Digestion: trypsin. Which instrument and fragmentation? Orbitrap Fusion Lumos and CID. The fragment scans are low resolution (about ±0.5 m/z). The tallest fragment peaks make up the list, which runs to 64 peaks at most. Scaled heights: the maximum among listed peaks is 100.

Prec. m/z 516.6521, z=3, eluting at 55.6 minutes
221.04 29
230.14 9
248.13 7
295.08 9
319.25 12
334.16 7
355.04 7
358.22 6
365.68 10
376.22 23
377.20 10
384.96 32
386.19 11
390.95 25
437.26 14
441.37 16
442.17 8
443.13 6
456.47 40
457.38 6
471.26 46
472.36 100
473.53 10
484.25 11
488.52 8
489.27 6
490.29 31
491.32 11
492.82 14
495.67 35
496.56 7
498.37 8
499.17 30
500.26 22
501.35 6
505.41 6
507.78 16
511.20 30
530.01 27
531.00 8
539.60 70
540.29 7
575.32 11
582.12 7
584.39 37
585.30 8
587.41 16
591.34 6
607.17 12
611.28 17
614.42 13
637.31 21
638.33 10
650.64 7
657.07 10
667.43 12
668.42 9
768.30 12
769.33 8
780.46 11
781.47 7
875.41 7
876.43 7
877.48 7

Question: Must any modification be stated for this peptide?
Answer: Yes, it carries a TMT 6/10/11-plex tag on K2, oxidation on M7 and a TMT 6/10/11-plex tag on K9.

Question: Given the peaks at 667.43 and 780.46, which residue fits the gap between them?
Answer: Peak-to-peak difference 113.03; matches leucine or isoleucine (L/I), residue mass 113.08.

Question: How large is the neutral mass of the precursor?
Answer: It comes to 1546.934 Da, via (m/z − 1.00728) × 3.

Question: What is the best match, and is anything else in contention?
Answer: IK[+229.1629]PVLMM[+15.9949]NK[+229.1629]
Estimated confidence: 99%

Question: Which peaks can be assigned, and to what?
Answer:
376.22	y1 +K[+229.1629]
490.29	y2 +N
637.31	y3 +M[+15.9949]
319.25	y3++
768.30	y4 +M
384.96	y4++
441.37	y5++ +L
539.60	y7++ +PV
471.26	b2 +IK[+229.1629]
667.43	b4 +PV
334.16	b4++
780.46	b5 +L
390.95	b5++
456.47	b6++ +M
530.01	b7++ +M[+15.9949]
358.22	y1-H2O
472.36	y2-H2O
540.29	a3
473.53	y2-H2O iso1
491.32	y2 iso1
638.33	y3 iso1
769.33	y4 iso1
781.47	b5 iso1

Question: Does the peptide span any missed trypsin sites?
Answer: No missed sites.

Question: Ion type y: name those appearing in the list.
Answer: y1, y2, y3, y4, y5 and y7.

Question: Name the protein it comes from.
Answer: Elongation factor 2 (EEF2, P13639), residues 151 to 159.

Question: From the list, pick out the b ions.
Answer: b2, b4, b5, b6 and b7.